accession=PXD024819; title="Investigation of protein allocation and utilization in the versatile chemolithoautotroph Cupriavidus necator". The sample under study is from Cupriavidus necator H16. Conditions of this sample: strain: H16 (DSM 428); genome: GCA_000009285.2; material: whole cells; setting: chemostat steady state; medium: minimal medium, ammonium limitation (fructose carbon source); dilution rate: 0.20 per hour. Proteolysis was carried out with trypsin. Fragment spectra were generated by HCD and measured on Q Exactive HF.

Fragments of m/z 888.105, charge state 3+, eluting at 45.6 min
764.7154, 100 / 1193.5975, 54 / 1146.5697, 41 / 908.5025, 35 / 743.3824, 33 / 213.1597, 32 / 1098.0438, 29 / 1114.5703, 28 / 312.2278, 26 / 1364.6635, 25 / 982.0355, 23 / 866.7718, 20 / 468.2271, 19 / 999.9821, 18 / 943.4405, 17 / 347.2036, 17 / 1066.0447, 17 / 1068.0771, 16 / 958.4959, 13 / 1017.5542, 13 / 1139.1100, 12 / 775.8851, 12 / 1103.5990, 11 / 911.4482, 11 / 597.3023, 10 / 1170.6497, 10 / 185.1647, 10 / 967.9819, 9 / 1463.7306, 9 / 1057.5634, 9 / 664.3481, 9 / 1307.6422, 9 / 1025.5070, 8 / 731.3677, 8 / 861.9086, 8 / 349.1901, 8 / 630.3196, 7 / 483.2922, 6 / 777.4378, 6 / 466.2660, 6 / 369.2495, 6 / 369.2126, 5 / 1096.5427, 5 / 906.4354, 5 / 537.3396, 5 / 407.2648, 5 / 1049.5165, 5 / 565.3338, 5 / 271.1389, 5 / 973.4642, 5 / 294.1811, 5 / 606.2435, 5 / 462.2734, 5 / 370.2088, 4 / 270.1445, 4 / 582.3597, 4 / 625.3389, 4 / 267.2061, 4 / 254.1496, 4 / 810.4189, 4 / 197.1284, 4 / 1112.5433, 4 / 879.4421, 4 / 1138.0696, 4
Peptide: C[+39.9949]VKPPVIYGDVYRPEPM[+15.9949]TVDTAR
Conf.: weak
Measured neutral mass: 2661.293 Da
What each peak is:
764.7154, 100 "y20 3+" / 1193.5975, 54 "b11-H2O" / 1146.5697, 41 "y20 2+" / 908.5025, 35 "?" / 743.3824, 33 "?" / 213.1597, 32 "?" / 1098.0438, 29 "y19 2+" / 1114.5703, 28 "y20-CH4SO 2+" / 312.2278, 26 "?" / 1364.6635, 25 "?" / 982.0355, 23 "?" / 866.7718, 20 "p-CH4SO 3+" / 468.2271, 19 "b4" / 999.9821, 18 "y17 2+" / 943.4405, 17 "y16 2+" / 347.2036, 17 "y3" / 1066.0447, 17 "y19-CH4SO 2+" / 1068.0771, 16 "?" / 958.4959, 13 "?" / 1017.5542, 13 "?" / 1139.1100, 12 "?" / 775.8851, 12 "y13 2+" / 1103.5990, 11 "?" / 911.4482, 11 "?" / 597.3023, 10 "b11-H2O 2+" / 1170.6497, 10 "?" / 185.1647, 10 "?" / 967.9819, 9 "y17-CH4SO 2+" / 1463.7306, 9 "?" / 1057.5634, 9 "?" / 664.3481, 9 "b6" / 1307.6422, 9 "?" / 1025.5070, 8 "?" / 731.3677, 8 "?" / 861.9086, 8 "y15 2+" / 349.1901, 8 "?" / 630.3196, 7 "?" / 483.2922, 6 "?" / 777.4378, 6 "b7" / 466.2660, 6 "?" / 369.2495, 6 "?" / 369.2126, 5 "?" / 1096.5427, 5 "?" / 906.4354, 5 "y8" / 537.3396, 5 "?" / 407.2648, 5 "int(PPVI)" / 1049.5165, 5 "y18 2+" / 565.3338, 5 "?" / 271.1389, 5 "?" / 973.4642, 5 "?" / 294.1811, 5 "int(PPV)" / 606.2435, 5 "?" / 462.2734, 5 "?" / 370.2088, 4 "?" / 270.1445, 4 "?" / 582.3597, 4 "?" / 625.3389, 4 "?" / 267.2061, 4 "?" / 254.1496, 4 "?" / 810.4189, 4 "?" / 197.1284, 4 "?" / 1112.5433, 4 "b10" / 879.4421, 4 "?" / 1138.0696, 4 "?"